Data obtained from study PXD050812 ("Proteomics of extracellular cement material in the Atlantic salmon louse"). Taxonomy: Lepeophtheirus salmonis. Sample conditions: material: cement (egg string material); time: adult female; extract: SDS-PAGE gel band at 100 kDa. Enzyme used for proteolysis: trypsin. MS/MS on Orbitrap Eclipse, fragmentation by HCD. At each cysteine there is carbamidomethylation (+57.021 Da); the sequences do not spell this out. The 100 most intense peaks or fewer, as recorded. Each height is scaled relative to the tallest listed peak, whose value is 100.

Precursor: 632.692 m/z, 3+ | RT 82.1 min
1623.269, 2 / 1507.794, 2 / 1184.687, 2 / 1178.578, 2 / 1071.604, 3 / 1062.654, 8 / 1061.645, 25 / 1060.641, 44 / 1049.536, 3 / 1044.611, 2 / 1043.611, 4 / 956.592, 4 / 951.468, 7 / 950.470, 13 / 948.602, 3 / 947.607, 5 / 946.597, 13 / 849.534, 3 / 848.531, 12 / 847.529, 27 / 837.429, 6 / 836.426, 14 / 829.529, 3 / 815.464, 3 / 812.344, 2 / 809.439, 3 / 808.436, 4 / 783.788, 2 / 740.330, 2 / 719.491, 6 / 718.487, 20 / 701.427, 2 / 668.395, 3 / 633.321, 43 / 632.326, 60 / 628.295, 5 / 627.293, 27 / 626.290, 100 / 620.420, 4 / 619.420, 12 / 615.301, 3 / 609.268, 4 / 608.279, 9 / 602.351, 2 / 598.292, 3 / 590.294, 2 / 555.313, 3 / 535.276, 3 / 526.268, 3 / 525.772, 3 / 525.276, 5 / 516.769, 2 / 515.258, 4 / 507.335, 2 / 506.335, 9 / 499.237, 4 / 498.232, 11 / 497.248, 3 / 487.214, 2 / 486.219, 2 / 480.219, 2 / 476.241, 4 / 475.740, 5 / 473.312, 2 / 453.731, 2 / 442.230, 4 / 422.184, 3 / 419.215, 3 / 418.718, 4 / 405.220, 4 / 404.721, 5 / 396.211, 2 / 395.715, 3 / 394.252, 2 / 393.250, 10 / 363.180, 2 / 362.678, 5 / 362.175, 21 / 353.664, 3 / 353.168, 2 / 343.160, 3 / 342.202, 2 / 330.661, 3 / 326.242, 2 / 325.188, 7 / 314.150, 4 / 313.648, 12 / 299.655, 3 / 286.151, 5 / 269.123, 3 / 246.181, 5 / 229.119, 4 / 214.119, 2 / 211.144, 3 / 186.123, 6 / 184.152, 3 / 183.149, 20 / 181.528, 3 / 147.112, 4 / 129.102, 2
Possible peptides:
1) ERPDQPINVEVLLFVK (prob. 99%)
Matched intensity: 76% | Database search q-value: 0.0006 | Order taken from the database: E1-R2, P3-D4
What each peak is: b5 = 626.290, y9 = 1060.641, y7 = 847.529, b5 isotope = 627.293, y9 isotope = 1061.645, b6^2 = 362.175, PI-CO internal = 183.149, y6 = 718.487, b7 = 836.426, y8 = 946.597, b8 = 950.470, b5^2 = 313.648, y5 = 619.420, y7 isotope = 848.531, b4 = 498.232, y3 = 393.250, y4 = 506.335, b5-H2O = 608.279, y9 2nd isotope = 1062.654, b8 isotope = 951.468, PIN internal = 325.188, y6 isotope = 719.491, b7 isotope = 837.429, NV-CO internal = 186.123, y8 isotope = 947.607, b5 2nd isotope = 628.295, b2 = 286.151, b8^2 = 475.740, b6^2 isotope = 362.678, b9^2 = 525.276, y2 = 246.181, b7^2 = 418.718, y1 = 147.112, b4 isotope = 499.237, b8^2 isotope = 476.241, NVEV internal = 442.230, VE internal = 229.119, b5-NH3 = 609.268, b5^2 isotope = 314.150, y9-NH3 = 1043.611, y5 isotope = 620.420, a7 = 808.436, y7 2nd isotope = 849.534, PI internal = 211.144, b9 = 1049.536, NVE internal = 343.160, RPDQ internal = 497.248, a5 = 598.292, b6-NH3^2 = 353.664, b2-NH3 = 269.123, b7^2 isotope = 419.215, PI-CO internal isotope = 184.152, a7 isotope = 809.439, y8 2nd isotope = 948.602, VLLF internal = 473.312, y1-H2O = 129.102, b4-H2O = 480.219, b6-H2O^2 = 353.168, y3 isotope = 394.252, b6^2 2nd isotope = 363.180, y4 isotope = 507.335, b10 = 1178.578, VLL internal = 326.242, y9-NH3 isotope = 1044.611, EVL internal = 342.202, NV internal = 214.119